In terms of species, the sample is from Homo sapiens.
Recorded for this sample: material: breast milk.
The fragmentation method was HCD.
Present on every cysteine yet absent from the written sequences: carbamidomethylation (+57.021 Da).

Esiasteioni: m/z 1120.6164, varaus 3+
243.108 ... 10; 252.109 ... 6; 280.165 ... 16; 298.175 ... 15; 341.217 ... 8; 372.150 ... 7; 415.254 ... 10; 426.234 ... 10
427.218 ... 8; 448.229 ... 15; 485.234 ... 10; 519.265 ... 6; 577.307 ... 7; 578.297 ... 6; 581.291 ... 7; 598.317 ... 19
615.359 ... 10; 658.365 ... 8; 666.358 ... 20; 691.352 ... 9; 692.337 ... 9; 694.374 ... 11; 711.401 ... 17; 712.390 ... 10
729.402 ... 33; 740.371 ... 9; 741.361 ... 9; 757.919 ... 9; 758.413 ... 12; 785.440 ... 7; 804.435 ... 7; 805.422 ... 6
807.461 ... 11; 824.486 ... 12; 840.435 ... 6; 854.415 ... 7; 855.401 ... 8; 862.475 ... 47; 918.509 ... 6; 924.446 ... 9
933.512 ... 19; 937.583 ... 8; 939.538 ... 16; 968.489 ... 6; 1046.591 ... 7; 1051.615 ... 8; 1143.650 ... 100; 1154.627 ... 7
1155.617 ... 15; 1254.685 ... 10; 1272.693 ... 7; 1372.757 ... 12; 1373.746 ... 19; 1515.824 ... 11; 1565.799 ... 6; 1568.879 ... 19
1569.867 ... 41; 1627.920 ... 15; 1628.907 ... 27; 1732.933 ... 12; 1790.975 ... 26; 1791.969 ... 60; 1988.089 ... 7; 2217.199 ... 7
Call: LLNQELLLNPTHQIYPVTQ[+0.9840]PLAPVHNPISV, confident, 98%
PTMs: deamidation on Q19
Molecular formula: C155H247N39O44
Monoisotopic mass: 3358.8289 Da
Precursor mass error: -0.5 ppm
Backbone bonds with an ion: 17 of 29
Precursor neutral mass: 3358.827 Da
Residues whose order the peaks leave open: L1-N3, Q4-E5, P10-Q13, P16-V17, P23-V24, H25-N26, P27-V30
Marked peaks:
y_4: 415.25
y_6 +HN: 666.36
y_8 +PV: 862.48
y_9 +A: 933.51
y_10 +L: 1046.59
y_11 +P: 1143.65
y_12 +Q[+0.9840]: 1272.69
y_13 +T: 1373.75
y_15 +PV: 1569.87
y_15^2: 785.44
y_16 +Y: 1732.93
b_3 +LLN: 341.22
b_5 +QE: 598.32
b_6 +L: 711.40
b_7 +L: 824.49
b_8 +L: 937.58
b_9 +N: 1051.62
b_13^2: 757.92
b_14 +I: 1627.92
b_15 +Y: 1790.98
b_19: 2217.20
y_12-H2O: 1254.69
y_25-H2O^2: 1372.76
b_5-NH3: 581.29
b_6-NH3: 694.37
b_7-NH3: 807.46
int. NQ: 243.11
int. HN: 252.11
int. PVT-H2O: 280.17
int. PVT: 298.18
int. NQE: 372.15
int. LNPT: 426.23
int. PVTQ[+0.9840]: 427.22
int. PVHN: 448.23
int. LNQE: 485.23
int. PTHQI: 577.31
int. PLAPVH: 615.36
int. PVHNPI: 658.37
int. PTHQIY: 740.37
b_13^2+i: 758.41